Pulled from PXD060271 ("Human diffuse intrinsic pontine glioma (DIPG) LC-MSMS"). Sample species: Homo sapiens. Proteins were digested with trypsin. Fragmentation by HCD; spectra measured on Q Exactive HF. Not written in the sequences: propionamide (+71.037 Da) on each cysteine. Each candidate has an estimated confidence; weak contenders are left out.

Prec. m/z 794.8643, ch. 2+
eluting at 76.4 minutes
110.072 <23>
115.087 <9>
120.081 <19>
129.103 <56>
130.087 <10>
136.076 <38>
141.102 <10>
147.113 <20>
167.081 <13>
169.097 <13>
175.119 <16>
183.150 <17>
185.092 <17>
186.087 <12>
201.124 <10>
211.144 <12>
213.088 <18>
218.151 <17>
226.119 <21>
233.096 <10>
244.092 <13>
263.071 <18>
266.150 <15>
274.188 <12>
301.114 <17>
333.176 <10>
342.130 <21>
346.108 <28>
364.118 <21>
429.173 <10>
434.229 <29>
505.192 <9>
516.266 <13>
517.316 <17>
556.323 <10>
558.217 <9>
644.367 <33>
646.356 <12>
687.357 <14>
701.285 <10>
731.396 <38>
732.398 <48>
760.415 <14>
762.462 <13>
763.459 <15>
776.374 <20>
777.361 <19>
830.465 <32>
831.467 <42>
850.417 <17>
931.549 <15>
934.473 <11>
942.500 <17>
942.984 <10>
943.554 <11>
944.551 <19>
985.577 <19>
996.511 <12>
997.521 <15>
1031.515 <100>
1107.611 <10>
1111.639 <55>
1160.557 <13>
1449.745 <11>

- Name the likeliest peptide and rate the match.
  ANDQEPCGWWLAK
Estimated confidence: firm, 99%

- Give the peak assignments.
  129.103 (y1-H2O), 130.087 (y1-NH3), 147.113 (y1), 186.087 (b2), 201.124 (y2-NH3), 218.151 (y2), 301.114 (b3), 429.173 (b4), 516.266 (y8^2), 517.316 (y4), 558.217 (b5), 701.285 (int(PCGWW)), 760.415 (y6), 1031.515 (y8), 1160.557 (y9)

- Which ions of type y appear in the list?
  y1, y2, y4, y6, y8 and y9.

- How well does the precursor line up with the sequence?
  The calculated m/z equals 794.8643; accordingly, the error equals 0.0 ppm.

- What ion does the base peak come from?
  m/z 1031.515 is due to y8, that is, the last 8 residues (PCGWWLAK), charge 1+.